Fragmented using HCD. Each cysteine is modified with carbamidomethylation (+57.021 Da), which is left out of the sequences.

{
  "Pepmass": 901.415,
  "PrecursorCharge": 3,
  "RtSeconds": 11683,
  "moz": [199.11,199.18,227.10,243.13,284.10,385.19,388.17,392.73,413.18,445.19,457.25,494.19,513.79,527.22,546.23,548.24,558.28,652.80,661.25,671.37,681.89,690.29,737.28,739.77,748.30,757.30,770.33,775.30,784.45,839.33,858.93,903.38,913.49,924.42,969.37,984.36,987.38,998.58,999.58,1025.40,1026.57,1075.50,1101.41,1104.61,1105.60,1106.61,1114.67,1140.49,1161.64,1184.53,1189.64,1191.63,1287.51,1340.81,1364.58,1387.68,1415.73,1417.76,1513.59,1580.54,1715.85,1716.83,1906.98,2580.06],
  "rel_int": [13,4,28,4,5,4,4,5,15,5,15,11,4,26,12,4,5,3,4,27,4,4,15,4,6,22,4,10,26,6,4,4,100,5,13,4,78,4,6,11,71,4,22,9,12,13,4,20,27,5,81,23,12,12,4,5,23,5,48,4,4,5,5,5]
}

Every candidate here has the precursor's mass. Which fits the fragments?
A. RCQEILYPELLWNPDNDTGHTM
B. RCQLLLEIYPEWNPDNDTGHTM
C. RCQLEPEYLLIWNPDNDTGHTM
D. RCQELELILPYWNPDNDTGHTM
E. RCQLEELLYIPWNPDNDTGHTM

Answer B: RCQLLLEIYPEWNPDNDTGHTM. Count of matched b and y ions: 11 for A, 22 for B, 12 for C, 11 for D and 12 for E.

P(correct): 99%
Ion assignments: 199.11 is int(PE-CO) | 227.10 is int(PE) | 243.13 is int(LE) | 388.17 is y3 | 392.73 is b6 2+ | 413.18 is int(PEW) | 445.19 is y4 | 457.25 is b7 2+ | 494.19 is y9 2+ | 513.79 is b8 2+ | 527.22 is int(PEWN) | 546.23 is y5 | 558.28 is b4 | 661.25 is y6 | 671.37 is b5 | 748.30 is y13-H2O 2+ | 757.30 is y13 2+ | 775.30 is y7 | 784.45 is b6 | 913.49 is b7 | 969.37 is y9-H2O | 987.38 is y9 | 998.58 is a8 | 1026.57 is b8 | 1101.41 is y10 | 1161.64 is a9 | 1184.53 is y20-H2O 2+ | 1189.64 is b9 | 1287.51 is y11 | 1415.73 is b11 | 1513.59 is y13 | 1715.85 is b13